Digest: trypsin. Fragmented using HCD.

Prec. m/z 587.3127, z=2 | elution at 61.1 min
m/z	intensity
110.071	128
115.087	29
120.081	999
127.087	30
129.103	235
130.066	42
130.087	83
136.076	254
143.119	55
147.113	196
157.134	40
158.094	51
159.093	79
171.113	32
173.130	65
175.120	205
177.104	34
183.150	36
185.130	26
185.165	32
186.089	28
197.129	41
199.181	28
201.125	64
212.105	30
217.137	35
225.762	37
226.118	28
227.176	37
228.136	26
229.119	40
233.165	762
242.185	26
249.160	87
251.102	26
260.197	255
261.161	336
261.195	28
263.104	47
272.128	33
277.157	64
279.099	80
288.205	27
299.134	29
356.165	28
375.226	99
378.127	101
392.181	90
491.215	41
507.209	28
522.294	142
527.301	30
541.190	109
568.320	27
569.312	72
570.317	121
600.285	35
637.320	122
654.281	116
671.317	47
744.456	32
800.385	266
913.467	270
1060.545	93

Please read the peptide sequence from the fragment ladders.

The neutral mass of the precursor (m/z 587.3127, 2+) is 1172.611 Da.

With water plus a proton (19.018) as the starting point, the y ladder from the C-terminus reads:
y1 147.113: +128.095 = K
y2 260.197: +113.084 = L/I
y3 375.226: +115.029 = D
y4 522.294: +147.068 = F
y5 637.320: +115.026 = D
y6 800.385: +163.065 = Y
y7 913.467: +113.082 = L/I
y8 1060.545: +147.078 = F
Final y -> MH+: 113.07 = L/I

The spectrum is assigned to LFLYDFDLK, calculated mass 1172.612 Da. Telling L from I takes more than these masses.

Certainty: 99%
Peak labels: 120.081 imm. F; 129.103 y1-H2O; 130.087 y1-NH3; 136.076 imm. Y; 147.113 y1; 201.125 internal DL-CO; 229.119 internal DL; 233.165 a2; 242.185 y2-H2O; 249.160 internal LY-CO; 251.102 internal YD-CO; 260.197 y2; 261.161 b2; 263.104 internal DF; 277.157 internal LY; 279.099 internal YD; 375.226 y3; 392.181 y6-NH3++; 491.215 internal DFDL; 522.294 y4; 637.320 y5; 800.385 y6; 913.467 y7; 1060.545 y8